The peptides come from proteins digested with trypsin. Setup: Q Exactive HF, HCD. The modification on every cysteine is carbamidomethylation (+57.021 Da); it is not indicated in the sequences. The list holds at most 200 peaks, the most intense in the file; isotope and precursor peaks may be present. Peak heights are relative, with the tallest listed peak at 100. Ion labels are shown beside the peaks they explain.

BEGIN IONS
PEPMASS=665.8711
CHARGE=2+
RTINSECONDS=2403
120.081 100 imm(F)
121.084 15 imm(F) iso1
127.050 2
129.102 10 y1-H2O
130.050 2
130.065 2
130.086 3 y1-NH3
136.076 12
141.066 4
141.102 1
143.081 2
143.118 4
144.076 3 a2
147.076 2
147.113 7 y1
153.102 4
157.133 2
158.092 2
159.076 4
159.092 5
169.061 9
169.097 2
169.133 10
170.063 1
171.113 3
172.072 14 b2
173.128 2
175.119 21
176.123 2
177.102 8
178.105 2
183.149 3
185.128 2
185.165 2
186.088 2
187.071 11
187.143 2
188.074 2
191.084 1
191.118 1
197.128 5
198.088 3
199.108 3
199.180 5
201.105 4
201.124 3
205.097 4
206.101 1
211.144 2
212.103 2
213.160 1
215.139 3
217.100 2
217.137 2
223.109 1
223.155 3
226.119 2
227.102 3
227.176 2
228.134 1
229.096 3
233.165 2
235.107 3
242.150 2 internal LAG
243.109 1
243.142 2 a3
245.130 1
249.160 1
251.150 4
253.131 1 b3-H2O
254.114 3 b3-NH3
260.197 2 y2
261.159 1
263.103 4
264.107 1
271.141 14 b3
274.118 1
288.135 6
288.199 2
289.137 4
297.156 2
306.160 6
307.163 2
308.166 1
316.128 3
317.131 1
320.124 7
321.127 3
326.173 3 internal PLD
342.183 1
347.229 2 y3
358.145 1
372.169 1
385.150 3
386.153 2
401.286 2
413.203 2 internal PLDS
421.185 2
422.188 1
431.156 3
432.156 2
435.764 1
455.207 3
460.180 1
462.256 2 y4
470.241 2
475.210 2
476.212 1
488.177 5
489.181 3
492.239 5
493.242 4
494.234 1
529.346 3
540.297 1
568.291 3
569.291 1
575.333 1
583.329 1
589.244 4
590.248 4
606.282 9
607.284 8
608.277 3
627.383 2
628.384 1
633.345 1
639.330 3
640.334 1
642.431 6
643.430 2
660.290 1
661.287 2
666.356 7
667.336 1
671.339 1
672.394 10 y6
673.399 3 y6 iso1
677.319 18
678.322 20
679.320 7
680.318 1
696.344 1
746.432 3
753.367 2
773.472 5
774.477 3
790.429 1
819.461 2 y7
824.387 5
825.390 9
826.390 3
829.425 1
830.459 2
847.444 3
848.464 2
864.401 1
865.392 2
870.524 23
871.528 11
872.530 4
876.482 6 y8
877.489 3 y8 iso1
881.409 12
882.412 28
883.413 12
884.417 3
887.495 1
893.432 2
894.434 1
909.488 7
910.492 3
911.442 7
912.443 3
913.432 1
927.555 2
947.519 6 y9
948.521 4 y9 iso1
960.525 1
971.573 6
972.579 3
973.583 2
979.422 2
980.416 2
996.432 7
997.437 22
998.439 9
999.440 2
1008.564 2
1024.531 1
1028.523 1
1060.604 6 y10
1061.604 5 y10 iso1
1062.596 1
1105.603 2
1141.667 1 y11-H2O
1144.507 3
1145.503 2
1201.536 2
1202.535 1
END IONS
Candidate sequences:
#1 NGVLAGFPLDSLK, firm
Molecular formula: C61H99N15O18; Bonds covered: 10 of 12; Measured neutral mass: 1329.728 Da
Another precursor seems to contribute: HLGM(+15.99)IAGGTGITPMLQLIR (3+), giving y1 = 175.119, b2 = 251.150, y3 = 401.286, b4 = 455.207, y4 = 529.346, b5 = 568.291, b6 = 639.330, y5 = 642.431, b8 = 753.367, y6 = 773.472, y7 = 870.524, b10 = 911.442, y8 = 971.573, b11 = 1024.531